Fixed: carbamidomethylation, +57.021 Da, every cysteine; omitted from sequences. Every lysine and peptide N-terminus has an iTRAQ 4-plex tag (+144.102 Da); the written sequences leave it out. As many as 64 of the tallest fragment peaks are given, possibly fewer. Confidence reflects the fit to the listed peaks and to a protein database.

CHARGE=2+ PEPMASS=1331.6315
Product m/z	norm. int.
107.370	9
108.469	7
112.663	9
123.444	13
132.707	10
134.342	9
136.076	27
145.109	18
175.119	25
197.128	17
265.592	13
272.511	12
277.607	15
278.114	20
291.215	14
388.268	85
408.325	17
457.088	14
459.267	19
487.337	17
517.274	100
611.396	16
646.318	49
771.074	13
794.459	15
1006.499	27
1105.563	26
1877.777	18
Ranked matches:
1. VTGDEWGDNYYLVGPYTEQGVR - fairly confident, 90%
Modifications: only the fixed ones; Mass error: +0.6 ppm; Intensity explained: 49%; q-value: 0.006; From protein: Glycogen [starch] synthase, muscle (Gys1, Q9Z1E4); Protein positions: 53-74; Organism: Mus musculus; Residues whose order the peaks leave open: V1-D4, W6-L12, G14-E18, Q19-V21
Interpreted peaks: 175.119 (y1) | 459.267 (y4) | 1006.499 (y9) | 1105.563 (y10) | 517.274 (b4) | 646.318 (b5) | 278.114 (internal NY) | 136.076 (imm. Y) | 145.109 (tag ion)

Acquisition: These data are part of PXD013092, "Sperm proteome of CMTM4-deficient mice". Source organism: Mus musculus. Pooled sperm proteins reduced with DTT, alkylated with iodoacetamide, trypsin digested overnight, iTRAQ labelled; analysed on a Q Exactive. Cleavage enzyme: trypsin. Analysis was carried out on Q Exactive.